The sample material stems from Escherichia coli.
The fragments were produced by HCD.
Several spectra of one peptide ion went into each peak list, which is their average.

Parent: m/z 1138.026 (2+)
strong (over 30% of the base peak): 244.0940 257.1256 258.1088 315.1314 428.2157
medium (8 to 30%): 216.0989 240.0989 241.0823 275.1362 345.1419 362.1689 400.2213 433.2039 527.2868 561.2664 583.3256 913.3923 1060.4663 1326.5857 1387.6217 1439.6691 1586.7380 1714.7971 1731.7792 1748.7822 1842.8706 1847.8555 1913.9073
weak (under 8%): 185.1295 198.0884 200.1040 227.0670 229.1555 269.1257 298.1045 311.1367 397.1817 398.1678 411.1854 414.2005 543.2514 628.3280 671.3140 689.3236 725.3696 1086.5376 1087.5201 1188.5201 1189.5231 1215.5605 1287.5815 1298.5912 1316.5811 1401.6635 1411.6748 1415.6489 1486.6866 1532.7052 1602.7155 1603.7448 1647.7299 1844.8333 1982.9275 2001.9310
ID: DQALVTDMWEHLFQQASQQ (confidence 99%)
Elemental formula: C99H147N27O33S
Intensity explained: 78%
Backbone bonds with an ion: 15 of 18
Order not shown by the fragments: D1-Q2, W9-E10
Peak labels: [(185.13, "internal AL"), (200.10, "internal QA"), (216.10, "a2"), (227.07, "b2-NH3"), (244.09, "b2"), (257.13, "y2-H2O"), (258.11, "y2-NH3"), (275.14, "y2"), (298.10, "b3-NH3"), (315.13, "b3"), (345.14, "y3-NH3"), (362.17, "y3"), (400.22, "a4"), (411.19, "b4-NH3"), (428.22, "b4"), (433.20, "y4"), (527.29, "b5"), (543.25, "y5-H2O"), (561.27, "y5"), (628.33, "b6"), (671.31, "y6-H2O"), (689.32, "y6"), (1086.54, "y9"), (1189.52, "b10"), (1298.59, "a11"), (1326.59, "b11"), (1401.66, "y11"), (1411.67, "a12"), (1439.67, "b12"), (1532.71, "y12"), (1586.74, "b13"), (1647.73, "y13"), (1714.80, "b14"), (1748.78, "y14"), (1842.87, "b15"), (1847.86, "y15"), (1913.91, "b16"), (1982.93, "b17-H2O")]